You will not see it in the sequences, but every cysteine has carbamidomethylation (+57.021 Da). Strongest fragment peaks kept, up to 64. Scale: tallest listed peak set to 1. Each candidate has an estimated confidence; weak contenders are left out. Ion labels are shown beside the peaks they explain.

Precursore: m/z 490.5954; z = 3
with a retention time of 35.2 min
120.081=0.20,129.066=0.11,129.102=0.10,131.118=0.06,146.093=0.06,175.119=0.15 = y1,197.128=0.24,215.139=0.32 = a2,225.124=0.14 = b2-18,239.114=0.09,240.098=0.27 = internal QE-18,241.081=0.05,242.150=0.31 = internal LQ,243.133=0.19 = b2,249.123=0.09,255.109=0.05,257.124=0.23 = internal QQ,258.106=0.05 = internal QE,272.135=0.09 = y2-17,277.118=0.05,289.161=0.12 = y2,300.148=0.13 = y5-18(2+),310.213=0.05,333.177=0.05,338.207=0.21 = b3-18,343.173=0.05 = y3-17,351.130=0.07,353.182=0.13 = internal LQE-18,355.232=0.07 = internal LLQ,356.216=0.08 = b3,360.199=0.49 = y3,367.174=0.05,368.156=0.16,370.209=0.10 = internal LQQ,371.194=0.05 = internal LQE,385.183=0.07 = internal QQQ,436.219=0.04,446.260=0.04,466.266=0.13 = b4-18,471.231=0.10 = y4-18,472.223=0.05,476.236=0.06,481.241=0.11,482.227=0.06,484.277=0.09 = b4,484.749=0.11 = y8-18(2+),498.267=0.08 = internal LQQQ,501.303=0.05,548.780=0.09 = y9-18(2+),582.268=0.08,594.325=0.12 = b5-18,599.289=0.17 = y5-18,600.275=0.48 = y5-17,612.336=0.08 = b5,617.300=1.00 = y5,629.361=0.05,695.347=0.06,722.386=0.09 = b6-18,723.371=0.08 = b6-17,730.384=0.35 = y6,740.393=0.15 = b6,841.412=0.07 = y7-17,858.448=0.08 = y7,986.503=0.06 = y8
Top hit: ELLQQQLQEANR
Confidence: near certain
Mods: none
Precursor error: +0.7 ppm
Matched intensity: 76%
Bonds covered: 9 of 11
Organism: Homo sapiens

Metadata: The sample was obtained from Homo sapiens. Proteins were proteolysed with trypsin. The fragmentation method was HCD.